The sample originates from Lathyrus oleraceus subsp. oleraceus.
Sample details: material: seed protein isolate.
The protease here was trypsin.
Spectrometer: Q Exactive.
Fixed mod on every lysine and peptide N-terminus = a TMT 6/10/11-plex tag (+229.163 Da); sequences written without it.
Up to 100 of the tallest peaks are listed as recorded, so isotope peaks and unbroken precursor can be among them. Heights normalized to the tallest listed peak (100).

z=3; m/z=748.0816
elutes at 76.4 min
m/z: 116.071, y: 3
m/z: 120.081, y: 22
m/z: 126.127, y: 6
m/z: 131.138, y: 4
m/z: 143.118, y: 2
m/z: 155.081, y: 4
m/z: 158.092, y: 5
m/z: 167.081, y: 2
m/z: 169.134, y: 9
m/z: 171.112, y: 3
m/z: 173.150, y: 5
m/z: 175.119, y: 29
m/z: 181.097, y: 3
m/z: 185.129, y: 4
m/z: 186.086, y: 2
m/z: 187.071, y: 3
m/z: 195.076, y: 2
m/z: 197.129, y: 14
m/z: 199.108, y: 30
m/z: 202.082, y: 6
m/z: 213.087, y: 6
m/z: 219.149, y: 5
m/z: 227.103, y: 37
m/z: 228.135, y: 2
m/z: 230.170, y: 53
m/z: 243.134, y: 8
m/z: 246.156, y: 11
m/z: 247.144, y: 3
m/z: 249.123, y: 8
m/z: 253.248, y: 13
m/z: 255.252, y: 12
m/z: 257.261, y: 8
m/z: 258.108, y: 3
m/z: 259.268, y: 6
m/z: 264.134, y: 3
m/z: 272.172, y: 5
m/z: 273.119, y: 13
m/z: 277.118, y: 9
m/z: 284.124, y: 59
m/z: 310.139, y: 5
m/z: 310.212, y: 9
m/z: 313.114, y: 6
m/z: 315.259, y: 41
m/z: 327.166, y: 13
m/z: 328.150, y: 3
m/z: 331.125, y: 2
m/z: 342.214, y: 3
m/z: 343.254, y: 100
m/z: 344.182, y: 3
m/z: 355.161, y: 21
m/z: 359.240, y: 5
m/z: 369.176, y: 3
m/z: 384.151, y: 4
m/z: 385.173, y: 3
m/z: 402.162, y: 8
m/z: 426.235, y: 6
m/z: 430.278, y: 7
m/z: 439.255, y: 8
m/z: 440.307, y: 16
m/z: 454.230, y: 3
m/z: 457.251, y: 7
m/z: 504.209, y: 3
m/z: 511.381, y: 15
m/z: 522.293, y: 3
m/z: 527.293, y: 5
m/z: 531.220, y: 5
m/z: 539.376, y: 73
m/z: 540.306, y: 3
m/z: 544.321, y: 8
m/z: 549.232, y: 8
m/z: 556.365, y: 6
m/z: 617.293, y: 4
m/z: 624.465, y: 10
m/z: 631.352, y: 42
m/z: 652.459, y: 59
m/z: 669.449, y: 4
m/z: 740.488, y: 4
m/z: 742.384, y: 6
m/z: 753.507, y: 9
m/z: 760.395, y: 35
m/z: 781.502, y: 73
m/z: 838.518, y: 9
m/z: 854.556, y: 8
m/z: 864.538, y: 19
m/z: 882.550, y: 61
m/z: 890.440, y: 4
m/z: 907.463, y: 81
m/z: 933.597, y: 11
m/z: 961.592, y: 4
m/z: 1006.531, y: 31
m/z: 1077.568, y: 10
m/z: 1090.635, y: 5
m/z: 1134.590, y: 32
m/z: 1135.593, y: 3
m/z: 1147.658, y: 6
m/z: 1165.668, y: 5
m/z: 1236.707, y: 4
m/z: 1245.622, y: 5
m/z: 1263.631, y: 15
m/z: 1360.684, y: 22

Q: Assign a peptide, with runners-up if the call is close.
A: IPVLETPEGAVFESNAIAR
Match confidence: 99%

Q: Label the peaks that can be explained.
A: imm. F = 120.081 | reporter = 126.127 | reporter = 131.138 | int AV-CO = 143.118 | y1-NH3+ = 158.092 | int PV-CO = 169.134 | int AV = 171.112 | y1+ = 175.119 | int TP-H2O = 181.097 | int AI = 185.129 | int NA = 186.086 | int EG = 187.071 | int PV = 197.129 | int TP = 199.108 | int SN = 202.082 | int VF-CO = 219.149 | int PE = 227.103 | int GAV = 228.135 | intact tag = 230.170 | int LE = 243.134 | y2+ = 246.156 | int VF = 247.144 | int FE-CO = 249.123 | int EGA = 258.108 | int SNA = 273.119 | int FE = 277.118 | int PEG = 284.124 | int ETP-H2O = 310.139 | int PVL = 310.212 | int ESN-H2O = 313.114 | a1+ = 315.259 | int ETP = 328.150 | int ESN = 331.125 | y3-NH3+ = 342.214 | b1+ = 343.254 | int LET = 344.182 | int PEGA = 355.161 | y3+ = 359.240 | int TPEG = 385.173 | int ESNA = 402.162 | y4+ = 430.278 | int PVLE = 439.255 | b2+ = 440.307 | int PEGAV = 454.230 | a3+ = 511.381 | y5-NH3+ = 527.293 | b3+ = 539.376 | int PVLET = 540.306 | y5+ = 544.321 | a4+ = 624.465 | y6+ = 631.352 | b4+ = 652.459 | y7-H2O+ = 742.384 | a5+ = 753.507 | y7+ = 760.395 | b5+ = 781.502 | a6+ = 854.556 | b6-H2O+ = 864.538 | b6+ = 882.550 | y8-NH3+ = 890.440 | y8+ = 907.463 | b7-H2O+ = 961.592 | y9+ = 1006.531 | y10+ = 1077.568 | b8-H2O+ = 1090.635 | y11+ = 1134.590 | y11+ 13C = 1135.593 | b9-H2O+ = 1147.658 | b9+ = 1165.668 | b10+ = 1236.707 | y12-H2O+ = 1245.622 | y12+ = 1263.631 | y13+ = 1360.684

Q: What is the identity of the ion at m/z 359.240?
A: The peak at m/z 359.240 comes from y3+, that is, the last 3 residues (IAR), charge 1+.

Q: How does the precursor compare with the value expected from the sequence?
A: The computed m/z is 748.0809; the error is therefore +1.0 ppm.

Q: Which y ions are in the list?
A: y1, y2, y3, y4, y5, y6, y7, y8, y9, y10, y11, y12 and y13.

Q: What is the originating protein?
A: Elongation factor 1-gamma (KIW84_015908, A0A9D5BRZ7, Pisum sativum), residues 54 to 72.